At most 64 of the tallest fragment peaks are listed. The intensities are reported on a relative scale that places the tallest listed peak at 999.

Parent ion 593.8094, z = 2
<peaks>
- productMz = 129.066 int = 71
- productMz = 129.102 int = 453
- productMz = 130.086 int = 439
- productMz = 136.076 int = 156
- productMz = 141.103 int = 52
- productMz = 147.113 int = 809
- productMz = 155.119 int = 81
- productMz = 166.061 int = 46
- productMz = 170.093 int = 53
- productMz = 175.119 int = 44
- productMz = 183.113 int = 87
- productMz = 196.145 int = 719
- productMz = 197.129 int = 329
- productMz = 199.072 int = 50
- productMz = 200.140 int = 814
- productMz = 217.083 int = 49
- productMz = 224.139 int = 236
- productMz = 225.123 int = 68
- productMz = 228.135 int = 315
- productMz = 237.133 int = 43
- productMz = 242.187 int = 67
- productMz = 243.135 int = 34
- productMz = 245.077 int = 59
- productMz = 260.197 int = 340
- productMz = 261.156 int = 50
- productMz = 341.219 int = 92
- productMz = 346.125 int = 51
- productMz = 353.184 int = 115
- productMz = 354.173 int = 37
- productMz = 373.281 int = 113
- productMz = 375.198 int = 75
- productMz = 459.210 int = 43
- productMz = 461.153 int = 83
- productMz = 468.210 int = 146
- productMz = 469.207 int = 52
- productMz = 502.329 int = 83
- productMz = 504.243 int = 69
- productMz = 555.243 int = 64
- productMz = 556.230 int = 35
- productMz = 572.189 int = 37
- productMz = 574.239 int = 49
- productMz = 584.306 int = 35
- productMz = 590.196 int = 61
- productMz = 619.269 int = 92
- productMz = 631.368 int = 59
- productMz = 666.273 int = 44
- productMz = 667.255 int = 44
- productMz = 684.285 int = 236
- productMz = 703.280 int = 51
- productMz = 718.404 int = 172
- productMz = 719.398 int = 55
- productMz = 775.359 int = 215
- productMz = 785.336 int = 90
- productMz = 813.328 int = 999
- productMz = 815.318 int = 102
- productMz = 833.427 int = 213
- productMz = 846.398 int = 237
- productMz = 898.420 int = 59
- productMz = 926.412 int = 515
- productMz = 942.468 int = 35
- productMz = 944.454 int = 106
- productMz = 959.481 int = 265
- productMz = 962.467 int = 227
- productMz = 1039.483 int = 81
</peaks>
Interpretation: NILAGVDENNK
Est. probability: 99%
Alternatives: nothing close
Mods: none
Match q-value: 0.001
Peptide ends: one end was not made by the enzyme
Labelled peaks: 147.113 -> y1, 261.156 -> y2, 375.198 -> y3, 504.243 -> y4, 619.269 -> y5, 775.359 -> y7, 846.398 -> y8, 959.481 -> y9, 228.135 -> b2, 341.219 -> b3, 129.102 -> y1-H2O, 130.086 -> y1-NH3, 200.140 -> a2

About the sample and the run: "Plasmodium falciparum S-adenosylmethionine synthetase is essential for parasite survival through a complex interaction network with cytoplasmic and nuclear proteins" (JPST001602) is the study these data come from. Conditions of this sample: organism: Plasmodium falciparum; strain: NF54; extract: streptavidin pull-down of biotinylated proteins; method: nanoLC-MS/MS Orbitrap Exploris 480 DDA positive mode. Proteins were cut into peptides with trypsin. Precursor fragmentation: HCD.